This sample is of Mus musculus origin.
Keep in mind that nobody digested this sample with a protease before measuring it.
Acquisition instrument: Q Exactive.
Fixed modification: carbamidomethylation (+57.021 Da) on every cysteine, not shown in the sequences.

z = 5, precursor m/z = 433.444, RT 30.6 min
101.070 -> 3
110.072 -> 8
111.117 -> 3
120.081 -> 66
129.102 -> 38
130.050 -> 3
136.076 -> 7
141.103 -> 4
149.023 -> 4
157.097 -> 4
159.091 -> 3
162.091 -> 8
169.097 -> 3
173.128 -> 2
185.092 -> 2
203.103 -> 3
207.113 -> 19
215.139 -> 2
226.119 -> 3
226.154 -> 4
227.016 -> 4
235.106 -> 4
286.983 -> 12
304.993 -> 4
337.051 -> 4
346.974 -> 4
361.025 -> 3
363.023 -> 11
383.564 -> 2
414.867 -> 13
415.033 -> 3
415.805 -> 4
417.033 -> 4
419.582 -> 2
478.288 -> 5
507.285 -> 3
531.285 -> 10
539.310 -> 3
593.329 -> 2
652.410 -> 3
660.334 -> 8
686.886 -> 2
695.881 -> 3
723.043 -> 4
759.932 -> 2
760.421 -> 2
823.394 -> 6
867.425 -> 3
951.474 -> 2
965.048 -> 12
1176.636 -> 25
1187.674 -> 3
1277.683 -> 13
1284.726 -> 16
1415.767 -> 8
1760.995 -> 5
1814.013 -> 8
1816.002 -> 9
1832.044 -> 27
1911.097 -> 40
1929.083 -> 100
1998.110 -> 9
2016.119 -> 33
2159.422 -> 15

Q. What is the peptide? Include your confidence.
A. FSPANKKLTPKKYEGGREL
Chance of being right: 99%

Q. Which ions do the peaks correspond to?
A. 531.285 [y5] | 660.334 [y6] | 823.394 [y7] | 951.474 [y8] | 1176.636 [y10] | 1277.683 [y11] | 695.881 [y12(2+)] | 759.932 [y13(2+)] | 1760.995 [y15] | 1832.044 [y16] | 1929.083 [y17] | 965.048 [y17(2+)] | 2016.119 [y18] | 235.106 [b2] | 686.886 [y12-18(2+)] | 1814.013 [y16-18] | 1911.097 [y17-18] | 1998.110 [y18-18] | 207.113 [a2] | 141.103 [internal-PA-28] | 157.097 [internal-SP-28] | 169.097 [internal-PA] | 185.092 [internal-SP] | 215.139 [internal-LT] | 226.154 [internal-PK] | 652.410 [internal-PANKKL] | 120.081 [F immonium] | 136.076 [Y immonium]